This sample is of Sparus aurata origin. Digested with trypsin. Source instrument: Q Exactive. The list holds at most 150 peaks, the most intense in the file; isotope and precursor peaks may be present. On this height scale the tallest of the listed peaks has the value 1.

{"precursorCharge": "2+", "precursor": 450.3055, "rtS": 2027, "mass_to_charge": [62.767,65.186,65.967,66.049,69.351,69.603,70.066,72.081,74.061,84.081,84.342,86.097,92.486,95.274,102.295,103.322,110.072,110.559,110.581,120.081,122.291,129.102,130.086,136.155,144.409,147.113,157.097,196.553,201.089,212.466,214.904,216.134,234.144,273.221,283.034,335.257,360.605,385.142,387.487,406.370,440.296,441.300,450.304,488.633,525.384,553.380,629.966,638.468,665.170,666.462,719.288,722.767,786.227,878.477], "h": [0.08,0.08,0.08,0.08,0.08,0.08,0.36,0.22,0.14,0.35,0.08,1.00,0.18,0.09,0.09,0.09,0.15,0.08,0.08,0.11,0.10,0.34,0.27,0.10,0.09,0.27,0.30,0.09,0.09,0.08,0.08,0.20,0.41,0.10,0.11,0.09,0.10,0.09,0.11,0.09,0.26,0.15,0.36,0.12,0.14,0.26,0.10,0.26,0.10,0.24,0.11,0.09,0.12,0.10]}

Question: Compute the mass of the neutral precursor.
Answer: Result 898.596 Da; calc: (m/z − 1.00728) × 2.

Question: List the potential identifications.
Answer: RALVILSK, probability 98%

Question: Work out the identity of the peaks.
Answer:
ion	m/z
imm(V)	72.081
imm(K-NH3)	84.081
imm(L/I)	86.097
y1-H2O+	129.102
y1-NH3+	130.086
y1+	147.113
y2-H2O+	216.134
y2+	234.144
b4+	440.296
b4+ isotope	441.300
precursor++	450.304
a5+	525.384
b5+	553.380
a6+	638.468
b6+	666.462

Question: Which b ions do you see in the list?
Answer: b4, b5 and b6.

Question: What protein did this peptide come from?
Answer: protein deglycase (PARK7, A0A671VZE2), residues 5 to 12.

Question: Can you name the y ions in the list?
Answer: y1 and y2.